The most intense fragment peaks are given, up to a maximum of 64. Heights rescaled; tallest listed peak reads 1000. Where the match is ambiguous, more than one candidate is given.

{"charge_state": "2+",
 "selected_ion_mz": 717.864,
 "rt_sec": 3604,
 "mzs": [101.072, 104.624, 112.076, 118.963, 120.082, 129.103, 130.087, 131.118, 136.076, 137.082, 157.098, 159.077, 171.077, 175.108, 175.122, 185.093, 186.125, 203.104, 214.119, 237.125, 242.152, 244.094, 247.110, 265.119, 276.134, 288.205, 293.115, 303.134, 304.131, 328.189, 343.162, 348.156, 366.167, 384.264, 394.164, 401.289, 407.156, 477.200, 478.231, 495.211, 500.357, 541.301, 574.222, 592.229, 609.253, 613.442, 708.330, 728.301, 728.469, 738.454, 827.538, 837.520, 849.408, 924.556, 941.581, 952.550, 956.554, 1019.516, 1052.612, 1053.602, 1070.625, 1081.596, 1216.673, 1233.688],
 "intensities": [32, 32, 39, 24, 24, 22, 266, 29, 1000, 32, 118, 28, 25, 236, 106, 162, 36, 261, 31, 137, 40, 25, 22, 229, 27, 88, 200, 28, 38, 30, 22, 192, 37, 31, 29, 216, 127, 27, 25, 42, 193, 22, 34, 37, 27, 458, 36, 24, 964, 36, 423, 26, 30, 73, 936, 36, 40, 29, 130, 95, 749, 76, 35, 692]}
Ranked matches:
- STNLAVLEEAMEK [0.55]
Observed mass: 1433.713 Da
Identified fragments:
y(1)-NH3 130.087
y(7) 849.408
y(9) 1019.516
b(3) 303.134
y(4) 478.231
b(2)-H2O 171.077
y(1)-H2O 129.103
Likely also present: TTYENVDLVLIR, charge 2, m/z 718.40; its peaks: b(2) 203.104, y(2) 288.205, b(3) 366.167, y(3) 401.289, b(4) 495.211, y(4) 500.357, b(5) 609.253, y(5) 613.442, y(6) 728.469, y(7) 827.538, y(8) 941.581, y(9) 1070.625, y(10) 1233.688

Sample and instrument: The sample was prepared from Saccharomyces cerevisiae. The digestion used trypsin. Fragmentation mode: HCD.